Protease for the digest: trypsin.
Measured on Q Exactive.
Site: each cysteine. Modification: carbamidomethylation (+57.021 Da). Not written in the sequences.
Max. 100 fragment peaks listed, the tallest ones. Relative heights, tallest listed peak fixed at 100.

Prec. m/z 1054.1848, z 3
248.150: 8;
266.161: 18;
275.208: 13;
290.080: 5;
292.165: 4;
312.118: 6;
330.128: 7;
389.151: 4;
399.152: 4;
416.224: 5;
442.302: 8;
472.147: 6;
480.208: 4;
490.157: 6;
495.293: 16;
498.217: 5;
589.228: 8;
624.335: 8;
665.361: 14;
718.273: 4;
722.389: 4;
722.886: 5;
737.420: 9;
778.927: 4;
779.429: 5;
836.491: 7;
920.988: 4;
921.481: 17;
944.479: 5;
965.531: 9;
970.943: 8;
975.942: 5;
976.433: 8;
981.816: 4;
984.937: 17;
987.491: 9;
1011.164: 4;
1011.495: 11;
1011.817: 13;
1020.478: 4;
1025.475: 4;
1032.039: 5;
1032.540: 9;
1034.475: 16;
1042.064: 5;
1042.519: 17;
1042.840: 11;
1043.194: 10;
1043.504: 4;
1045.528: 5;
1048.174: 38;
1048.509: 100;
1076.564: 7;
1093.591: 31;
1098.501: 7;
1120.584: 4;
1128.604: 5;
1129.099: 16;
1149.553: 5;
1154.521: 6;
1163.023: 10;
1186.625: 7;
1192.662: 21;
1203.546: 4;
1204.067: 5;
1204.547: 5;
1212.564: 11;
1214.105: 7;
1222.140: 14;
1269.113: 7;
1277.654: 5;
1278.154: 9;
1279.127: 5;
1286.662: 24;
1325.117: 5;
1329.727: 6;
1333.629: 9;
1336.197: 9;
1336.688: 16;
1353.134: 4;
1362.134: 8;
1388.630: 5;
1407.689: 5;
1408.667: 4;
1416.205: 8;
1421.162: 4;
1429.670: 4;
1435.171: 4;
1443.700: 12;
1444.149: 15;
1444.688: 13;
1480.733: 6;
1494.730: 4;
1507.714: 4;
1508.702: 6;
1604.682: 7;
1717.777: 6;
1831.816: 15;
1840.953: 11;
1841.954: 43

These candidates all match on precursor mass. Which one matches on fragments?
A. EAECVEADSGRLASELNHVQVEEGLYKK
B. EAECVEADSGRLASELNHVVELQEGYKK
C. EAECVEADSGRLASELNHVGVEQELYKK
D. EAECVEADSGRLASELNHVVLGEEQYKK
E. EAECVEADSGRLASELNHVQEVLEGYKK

Candidate E: EAECVEADSGRLASELNHVQEVLEGYKK.

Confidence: high
Annotated peaks: y2 275.208, y4 495.293, y4^2+ 248.150, y5 624.335, y6 737.420, y7 836.491, y8 965.531, y9 1093.591, y10 1192.662, y11 1329.727, y11^2+ 665.361, y12^2+ 722.389, y13^2+ 778.927, y20^2+ 1129.099, y21^2+ 1186.625, y22^2+ 1222.140, y23^2+ 1286.662, y24^2+ 1336.197, y25^2+ 1416.205, y25^3+ 944.479, y26^2+ 1480.733, y26^3+ 987.491, y27^3+ 1011.164, b3 330.128, b4 490.157, b5 589.228, b6 718.273, b13 1388.630, b15 1604.682, b16 1717.777, b17 1831.816, b18^2+ 984.937, b19^2+ 1034.475, b20^2+ 1098.501, b21^2+ 1163.023, b22^2+ 1212.564, b23^2+ 1269.113, b24^2+ 1333.629, b25^2+ 1362.134, b27^2+ 1507.714, y9-NH3 1076.564, y20-NH3^2+ 1120.584, y23-H2O^2+ 1277.654, y23-NH3^2+ 1278.154, y25-NH3^2+ 1407.689, b3-H2O 312.118, b4-H2O 472.147, b18-H2O^2+ 975.942, b18-NH3^2+ 976.433, b19-H2O^2+ 1025.475, b21-NH3^2+ 1154.521, b22-H2O^2+ 1203.546, b22-NH3^2+ 1204.067, b24-NH3^2+ 1325.117, b25-H2O^2+ 1353.134, b26-NH3^2+ 1435.171, p-H2O^3+ 1048.174, p-NH3^3+ 1048.509, int. EC 290.080, int. YK 292.165, int. ECV 389.151, y12^2+ iso1 722.886, y13^2+ iso1 779.429, y27^3+ iso1 1011.495, y24^2+ iso1 1336.688